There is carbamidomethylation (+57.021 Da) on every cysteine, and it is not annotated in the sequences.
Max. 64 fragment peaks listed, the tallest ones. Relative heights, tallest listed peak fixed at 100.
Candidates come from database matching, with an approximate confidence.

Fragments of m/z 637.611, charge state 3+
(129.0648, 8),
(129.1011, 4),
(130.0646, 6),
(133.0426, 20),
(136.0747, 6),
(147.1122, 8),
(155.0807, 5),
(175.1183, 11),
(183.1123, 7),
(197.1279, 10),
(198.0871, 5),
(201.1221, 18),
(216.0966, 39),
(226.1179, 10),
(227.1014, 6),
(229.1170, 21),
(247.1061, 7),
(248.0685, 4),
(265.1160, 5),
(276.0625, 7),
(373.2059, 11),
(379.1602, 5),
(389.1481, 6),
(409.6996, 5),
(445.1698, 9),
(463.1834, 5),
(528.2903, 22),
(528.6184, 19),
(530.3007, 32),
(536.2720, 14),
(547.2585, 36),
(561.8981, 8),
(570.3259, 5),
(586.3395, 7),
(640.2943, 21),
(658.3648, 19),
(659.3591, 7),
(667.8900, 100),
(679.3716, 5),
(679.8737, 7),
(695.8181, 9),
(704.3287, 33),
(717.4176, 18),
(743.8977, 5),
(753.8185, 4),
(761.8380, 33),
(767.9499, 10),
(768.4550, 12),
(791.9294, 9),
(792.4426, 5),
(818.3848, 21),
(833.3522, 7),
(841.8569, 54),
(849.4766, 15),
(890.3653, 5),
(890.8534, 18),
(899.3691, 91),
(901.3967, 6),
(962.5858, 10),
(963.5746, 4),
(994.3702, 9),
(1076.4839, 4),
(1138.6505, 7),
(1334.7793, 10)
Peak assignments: nothing assigned
Best hit: not identified
Observed mass: 1909.811 Da

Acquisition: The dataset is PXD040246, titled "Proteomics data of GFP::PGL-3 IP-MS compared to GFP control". The sample under study is from Caenorhabditis elegans. Conditions of this sample: material: embryos; treatment: heat stress (26 °C); extract: GFP-Trap immunoprecipitation. Protein cleavage by trypsin. Instrument: Orbitrap Exploris 480 (fragmentation by HCD).